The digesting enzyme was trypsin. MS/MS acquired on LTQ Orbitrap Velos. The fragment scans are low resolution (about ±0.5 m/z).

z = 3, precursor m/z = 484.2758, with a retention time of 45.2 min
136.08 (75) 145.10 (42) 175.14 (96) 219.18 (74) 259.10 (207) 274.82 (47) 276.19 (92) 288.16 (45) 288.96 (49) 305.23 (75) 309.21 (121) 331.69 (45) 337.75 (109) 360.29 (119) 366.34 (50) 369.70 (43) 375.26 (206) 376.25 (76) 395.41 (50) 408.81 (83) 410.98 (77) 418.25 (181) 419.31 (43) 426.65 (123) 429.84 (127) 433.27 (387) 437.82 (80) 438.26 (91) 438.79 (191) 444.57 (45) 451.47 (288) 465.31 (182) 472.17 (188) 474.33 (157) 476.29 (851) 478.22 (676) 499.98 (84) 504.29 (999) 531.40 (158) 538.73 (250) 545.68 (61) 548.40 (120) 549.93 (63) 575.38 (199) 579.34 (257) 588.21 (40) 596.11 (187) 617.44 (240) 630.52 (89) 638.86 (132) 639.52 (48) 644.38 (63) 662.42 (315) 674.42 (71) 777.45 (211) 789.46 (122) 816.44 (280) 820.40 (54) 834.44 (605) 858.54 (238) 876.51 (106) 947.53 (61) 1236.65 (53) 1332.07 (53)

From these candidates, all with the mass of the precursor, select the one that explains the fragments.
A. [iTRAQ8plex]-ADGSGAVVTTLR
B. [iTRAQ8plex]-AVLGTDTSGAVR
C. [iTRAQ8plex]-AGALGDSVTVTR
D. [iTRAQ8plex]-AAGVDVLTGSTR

C = [iTRAQ8plex]-AGALGDSVTVTR.

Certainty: high
Explained peaks:
  175.14 y1
  259.10 y2-NH3
  276.19 y2
  288.16 y5++
  309.21 b4++
  331.69 y6++
  337.75 b5++
  375.26 y3
  395.41 b6++
  408.81 y8-H2O++
  429.84 b7-H2O++
  433.27 b2
  438.79 b7++
  465.31 y9-H2O++
  474.33 y9++
  476.29 y4
  478.22 parent-H2O+++
  504.29 b3
  538.73 b9++ or y11++
  575.38 y5
  579.34 b10-H2O++
  617.44 b4
  638.86 b11++
  644.38 y6-H2O
  662.42 y6
  674.42 b5
  777.45 y7
  789.46 b6
  816.44 y8-H2O
  834.44 y8
  858.54 b7-H2O
  876.51 b7
  947.53 y9